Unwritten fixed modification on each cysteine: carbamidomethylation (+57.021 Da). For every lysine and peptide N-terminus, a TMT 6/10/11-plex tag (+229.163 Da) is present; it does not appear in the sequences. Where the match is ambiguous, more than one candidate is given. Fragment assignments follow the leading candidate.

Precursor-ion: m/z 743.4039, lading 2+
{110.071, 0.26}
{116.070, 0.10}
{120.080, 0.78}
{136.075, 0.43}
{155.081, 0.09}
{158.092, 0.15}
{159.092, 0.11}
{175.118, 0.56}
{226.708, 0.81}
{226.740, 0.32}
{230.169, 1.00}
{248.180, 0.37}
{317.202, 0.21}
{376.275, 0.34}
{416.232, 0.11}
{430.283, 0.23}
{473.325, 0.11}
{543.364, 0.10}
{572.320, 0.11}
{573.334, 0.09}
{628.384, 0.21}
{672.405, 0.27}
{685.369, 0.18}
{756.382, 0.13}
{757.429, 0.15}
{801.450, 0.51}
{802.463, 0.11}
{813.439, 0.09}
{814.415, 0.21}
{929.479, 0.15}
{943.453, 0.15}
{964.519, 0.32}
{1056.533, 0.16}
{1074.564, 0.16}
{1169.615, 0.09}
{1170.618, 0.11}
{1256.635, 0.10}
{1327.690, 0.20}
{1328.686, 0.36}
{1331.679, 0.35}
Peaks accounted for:
ion	m/z
imm. F	120.080
imm. Y	136.075
y1-NH3	158.092
y1	175.118
cleaved tag	230.169
b1	317.202
b2	430.283
b3	543.364
b4	672.405
y5	685.369
b5	801.450
b5 M+1	802.463
y6	814.415
y7	943.453
b6	964.519
y8	1056.533
y9	1169.615
y9 M+1	1170.618
Hits:
1. SLLEEYFSIR - 0.90
Modified residues: only the fixed ones | Molecular formula: C66[13C]4H109N14[15N]O20 | Explained intensity: 54% | Bond coverage: 7 of 9 | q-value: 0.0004 | Neutral mass: 1484.793 Da | Stretches of unproven order: F7-I9

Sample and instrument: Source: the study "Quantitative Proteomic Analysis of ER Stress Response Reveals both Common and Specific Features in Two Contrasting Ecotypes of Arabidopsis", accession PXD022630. Material from Arabidopsis thaliana was analysed. Sample details: material: whole seedlings. Protease used: trypsin. MS instrument: Q Exactive | fragmentation: HCD.